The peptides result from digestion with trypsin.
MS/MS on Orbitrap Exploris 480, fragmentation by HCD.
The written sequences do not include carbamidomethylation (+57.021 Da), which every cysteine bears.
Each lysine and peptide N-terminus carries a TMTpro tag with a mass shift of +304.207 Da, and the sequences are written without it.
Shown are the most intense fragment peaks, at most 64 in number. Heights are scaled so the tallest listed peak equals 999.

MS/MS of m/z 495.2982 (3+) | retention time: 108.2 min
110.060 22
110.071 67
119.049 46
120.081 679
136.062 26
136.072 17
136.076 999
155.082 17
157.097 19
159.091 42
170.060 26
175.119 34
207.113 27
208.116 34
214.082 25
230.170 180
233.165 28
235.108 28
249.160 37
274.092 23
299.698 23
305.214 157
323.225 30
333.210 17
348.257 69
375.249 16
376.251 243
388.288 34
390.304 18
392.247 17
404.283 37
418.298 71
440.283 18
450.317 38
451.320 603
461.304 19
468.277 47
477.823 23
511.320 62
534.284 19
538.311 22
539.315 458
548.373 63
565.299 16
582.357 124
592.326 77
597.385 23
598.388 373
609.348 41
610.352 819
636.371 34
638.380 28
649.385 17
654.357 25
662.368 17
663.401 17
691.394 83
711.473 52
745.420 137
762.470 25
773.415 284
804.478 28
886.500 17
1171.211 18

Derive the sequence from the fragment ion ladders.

The neutral mass calculated from the precursor m/z 495.2982 and charge 3+ is 1482.873 Da.

y series read C-terminus first; origin at water plus a proton (19.018):
y1 451.320: +432.302 = K(+304.21)
y2 598.388: +147.068 = F
y3 711.473: +113.085 = L/I
Beyond the last y ion, up to the whole peptide (MH+): 772.41 = a gap of unknown composition

The b ions, taken from the N-terminus, build up from a proton (1.007):
b1 376.251: +375.244 = A with the terminal +304.21
b2 539.315: +163.064 = Y
b3 610.352: +71.037 = A
b4 773.415: +163.063 = Y
b5 886.500: +113.085 = L/I
MH+ - H2O - last b ion: 579.37 = maybe F + K(+304.21); order not shown

The peptide comes out as AYAYLFK, calculated mass 1482.873 Da. The steps do not tell L from I, so the letters chosen there are not shown by the ladders.

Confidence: confident
Peaks accounted for: 120.081 (imm F), 136.076 (imm Y), 207.113 (int(YA-28)), 235.108 (int(YA)), 299.698 (y2(2+)), 305.214 (tag ion), 348.257 (a1), 376.251 (b1), 451.320 (y1), 511.320 (a2), 539.315 (b2), 582.357 (a3), 598.388 (y2), 610.352 (b3), 711.473 (y3), 745.420 (a4), 773.415 (b4), 886.500 (b5)